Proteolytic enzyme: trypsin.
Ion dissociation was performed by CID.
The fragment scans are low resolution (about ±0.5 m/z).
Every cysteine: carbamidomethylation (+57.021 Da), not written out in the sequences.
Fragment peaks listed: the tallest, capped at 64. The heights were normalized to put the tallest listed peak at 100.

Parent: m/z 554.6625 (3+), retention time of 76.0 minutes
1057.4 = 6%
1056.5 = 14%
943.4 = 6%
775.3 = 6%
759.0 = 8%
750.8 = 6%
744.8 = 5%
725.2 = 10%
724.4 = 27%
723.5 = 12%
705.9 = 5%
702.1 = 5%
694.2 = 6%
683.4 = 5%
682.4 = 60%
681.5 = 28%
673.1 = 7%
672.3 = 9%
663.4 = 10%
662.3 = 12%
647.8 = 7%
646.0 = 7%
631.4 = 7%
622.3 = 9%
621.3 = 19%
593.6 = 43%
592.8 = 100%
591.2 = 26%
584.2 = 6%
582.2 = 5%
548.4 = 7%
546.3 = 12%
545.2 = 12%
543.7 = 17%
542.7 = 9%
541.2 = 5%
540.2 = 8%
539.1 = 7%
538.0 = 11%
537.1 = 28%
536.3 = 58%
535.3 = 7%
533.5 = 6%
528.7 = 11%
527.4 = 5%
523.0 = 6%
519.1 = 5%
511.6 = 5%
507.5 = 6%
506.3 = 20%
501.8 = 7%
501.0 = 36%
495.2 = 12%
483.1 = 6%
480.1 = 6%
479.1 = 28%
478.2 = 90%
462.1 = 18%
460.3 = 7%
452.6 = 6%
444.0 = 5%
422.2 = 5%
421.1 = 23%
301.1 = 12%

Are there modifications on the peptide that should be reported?
None to report.

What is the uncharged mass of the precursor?
The m/z less the proton mass (1.00728), all multiplied by 3, is 1660.966 Da.

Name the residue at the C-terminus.
R, arginine.

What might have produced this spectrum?
KYGLSPIQLALGFVR - confident, 99%

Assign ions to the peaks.
421.1 = y3, 422.2 = y3 M+1, 462.1 = b4, 478.2 = y4, 479.1 = y4 M+1, 501.0 = b9++, 536.3 = b10++, 591.2 = y5, 592.8 = b11++, 621.3 = b12++, 662.3 = y6, 775.3 = y7

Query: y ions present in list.
y3, y4, y5, y6 and y7.